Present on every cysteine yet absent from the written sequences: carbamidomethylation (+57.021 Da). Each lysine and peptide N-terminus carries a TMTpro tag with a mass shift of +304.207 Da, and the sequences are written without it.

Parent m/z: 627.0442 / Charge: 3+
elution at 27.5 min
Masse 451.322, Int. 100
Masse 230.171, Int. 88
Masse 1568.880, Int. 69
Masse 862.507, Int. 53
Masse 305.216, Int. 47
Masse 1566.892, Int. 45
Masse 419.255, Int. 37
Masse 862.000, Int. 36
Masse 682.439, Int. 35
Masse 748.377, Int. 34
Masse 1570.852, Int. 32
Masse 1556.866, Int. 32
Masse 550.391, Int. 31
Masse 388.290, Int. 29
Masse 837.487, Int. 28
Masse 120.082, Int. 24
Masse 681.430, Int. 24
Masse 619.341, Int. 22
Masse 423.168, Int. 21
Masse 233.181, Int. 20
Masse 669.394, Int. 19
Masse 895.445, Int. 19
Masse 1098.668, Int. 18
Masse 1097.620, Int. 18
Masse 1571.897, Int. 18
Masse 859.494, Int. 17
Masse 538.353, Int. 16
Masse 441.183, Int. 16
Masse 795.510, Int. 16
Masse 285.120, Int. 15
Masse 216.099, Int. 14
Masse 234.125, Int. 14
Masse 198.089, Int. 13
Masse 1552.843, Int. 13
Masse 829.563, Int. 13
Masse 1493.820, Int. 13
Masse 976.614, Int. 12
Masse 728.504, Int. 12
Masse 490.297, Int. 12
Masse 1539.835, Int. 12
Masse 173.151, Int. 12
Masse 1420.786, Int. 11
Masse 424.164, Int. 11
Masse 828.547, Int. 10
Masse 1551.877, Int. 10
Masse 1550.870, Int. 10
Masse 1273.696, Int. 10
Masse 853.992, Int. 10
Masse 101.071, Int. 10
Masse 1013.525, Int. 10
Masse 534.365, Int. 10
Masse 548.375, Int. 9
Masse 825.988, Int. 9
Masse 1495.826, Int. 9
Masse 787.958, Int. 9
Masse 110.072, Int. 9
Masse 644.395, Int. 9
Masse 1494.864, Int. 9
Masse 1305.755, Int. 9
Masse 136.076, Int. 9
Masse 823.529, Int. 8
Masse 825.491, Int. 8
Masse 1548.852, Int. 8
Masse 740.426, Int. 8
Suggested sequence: NAEEFTKK (0.99)
Chemical formula: C66[13C]21H142N14[15N]6O24; Theoretical neutral mass: 1878.1032 Da; Precursor mass error: +4.0 ppm; Intensity explained: 22%; Organism: Mus musculus; Precursor neutral mass: 1878.111 Da; Stretches of unproven order: T6-K7
Fragment assignments: {"y1": 451.322, "b1": 419.255, "b2": 490.297, "b3": 619.341, "b4": 748.377, "b5": 895.445, "imm. F": 120.082, "whole tag": 305.216}

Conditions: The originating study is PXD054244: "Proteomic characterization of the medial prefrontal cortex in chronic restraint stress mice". The biological material was derived from Mus musculus. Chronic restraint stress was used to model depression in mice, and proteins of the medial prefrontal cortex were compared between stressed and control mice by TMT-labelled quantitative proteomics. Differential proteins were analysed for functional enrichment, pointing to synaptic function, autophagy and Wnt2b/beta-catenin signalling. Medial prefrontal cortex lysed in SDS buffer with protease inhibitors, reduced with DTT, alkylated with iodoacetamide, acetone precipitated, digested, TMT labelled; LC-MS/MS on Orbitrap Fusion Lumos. Experimental condition: material: medial prefrontal cortex. Proteolysis was carried out with trypsin. For these measurements the instrument was Orbitrap Fusion Lumos.